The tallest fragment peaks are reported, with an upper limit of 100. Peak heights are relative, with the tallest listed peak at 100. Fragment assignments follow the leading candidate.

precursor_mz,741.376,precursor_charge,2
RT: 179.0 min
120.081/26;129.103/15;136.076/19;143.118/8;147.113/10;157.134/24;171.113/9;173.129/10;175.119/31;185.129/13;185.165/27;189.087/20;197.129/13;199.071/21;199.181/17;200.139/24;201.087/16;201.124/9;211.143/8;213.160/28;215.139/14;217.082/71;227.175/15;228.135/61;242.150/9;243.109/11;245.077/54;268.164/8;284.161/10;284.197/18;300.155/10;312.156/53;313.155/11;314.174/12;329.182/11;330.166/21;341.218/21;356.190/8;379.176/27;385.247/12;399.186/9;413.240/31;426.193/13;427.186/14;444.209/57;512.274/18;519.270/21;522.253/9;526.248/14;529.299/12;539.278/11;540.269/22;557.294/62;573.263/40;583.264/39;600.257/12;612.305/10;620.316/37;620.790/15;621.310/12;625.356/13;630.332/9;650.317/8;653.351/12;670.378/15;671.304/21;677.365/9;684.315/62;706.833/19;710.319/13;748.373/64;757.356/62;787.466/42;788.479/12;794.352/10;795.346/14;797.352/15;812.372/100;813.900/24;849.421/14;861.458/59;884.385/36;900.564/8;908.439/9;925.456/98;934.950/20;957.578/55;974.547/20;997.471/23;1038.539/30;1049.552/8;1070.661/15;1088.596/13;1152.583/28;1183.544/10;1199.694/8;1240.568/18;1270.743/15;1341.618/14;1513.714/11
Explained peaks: y1 175.119; y3 379.176; y4 526.248; y5 583.264; y6 684.315; y7 812.372; y8 925.456; y9 1038.539; y10 1152.583; b2 217.082; b3 330.166; b4 444.209; b5 557.294; b6 670.378; y5-CH4SO 519.270; y6-CH4SO 620.316; y7-CH4SO 748.373; y7-NH3 795.346; y8-CH4SO 861.458; y9-CH4SO 974.547; b2-H2O 199.071; b3-H2O 312.156; b4-NH3 427.186; b5-H2O 539.278; b5-NH3 540.269; b6-NH3 653.351; a2 189.087; a5 529.299; TLN internal 329.182; LNL internal 341.218; imm F 120.081
Call: DTLNLLQTGFGM[Oxidation]R [0.99]
Modified residues: oxidation on M12
Molecular formula: C63H104N18O21S
Calculated mass: 1480.7344 Da
Cleavages seen: 10 of 12
Observed mass: 1480.737 Da

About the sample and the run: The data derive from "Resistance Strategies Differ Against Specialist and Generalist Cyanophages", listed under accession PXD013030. Experimental condition: organism: Synechococcus; treatment: cyanophage infection. The digestion used trypsin. Mass spectrometer Q Exactive, fragmentation HCD.